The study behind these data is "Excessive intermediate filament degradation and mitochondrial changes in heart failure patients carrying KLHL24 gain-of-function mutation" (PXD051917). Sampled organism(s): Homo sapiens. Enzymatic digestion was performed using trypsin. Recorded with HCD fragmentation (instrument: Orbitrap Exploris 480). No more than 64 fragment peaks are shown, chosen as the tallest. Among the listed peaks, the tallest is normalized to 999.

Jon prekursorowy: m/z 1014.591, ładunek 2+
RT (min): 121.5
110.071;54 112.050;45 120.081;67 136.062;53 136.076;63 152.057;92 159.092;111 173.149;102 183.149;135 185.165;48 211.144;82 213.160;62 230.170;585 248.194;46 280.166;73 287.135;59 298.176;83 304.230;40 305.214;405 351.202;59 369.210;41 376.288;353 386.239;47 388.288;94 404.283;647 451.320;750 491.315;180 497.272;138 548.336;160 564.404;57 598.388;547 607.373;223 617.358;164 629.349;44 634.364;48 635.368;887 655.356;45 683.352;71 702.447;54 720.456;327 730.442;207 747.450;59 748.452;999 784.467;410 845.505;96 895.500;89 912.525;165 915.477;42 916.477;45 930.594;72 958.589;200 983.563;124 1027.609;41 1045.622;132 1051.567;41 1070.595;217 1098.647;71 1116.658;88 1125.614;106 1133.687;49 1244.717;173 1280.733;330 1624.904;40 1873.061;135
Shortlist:
1) (tmtpro)-VSGSLPISAQWFK(tmtpro) 0.99
PTMs: a TMTpro tag on the N-terminus and a TMTpro tag on K13 | Formula: C83[13C]14H152N18[15N]4O24 | Calculated monoisotopic mass: 2027.1701 Da | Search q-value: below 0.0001 | Taxon: Homo sapiens | Neutral mass: 2027.167 Da
Peaks accounted for:
immonium F 120.081
immonium W 159.092
internal LP-CO 183.149
internal LP 211.144
internal SLP-H2O 280.166
internal SAQ 287.135
internal SLP 298.176
cleaved tag 305.214
internal PISA 369.210
a1 376.288
b1 404.283
y1 451.320
b2 491.315
internal PISAQ 497.272
b3 548.336
y2 598.388
a4 607.373
b4-H2O 617.358
b4 635.368
internal PISAQW 683.352
a5 720.456
b5-H2O 730.442
b5 748.452
y3 784.467
b6 845.505
y4-NH3 895.500
y4 912.525
a7 930.594
b7 958.589
y5 983.563
b8-H2O 1027.609
b8 1045.622
y6 1070.595
b9-H2O 1098.647
b9 1116.658
b10 1244.717
y8 1280.733
y12 1624.904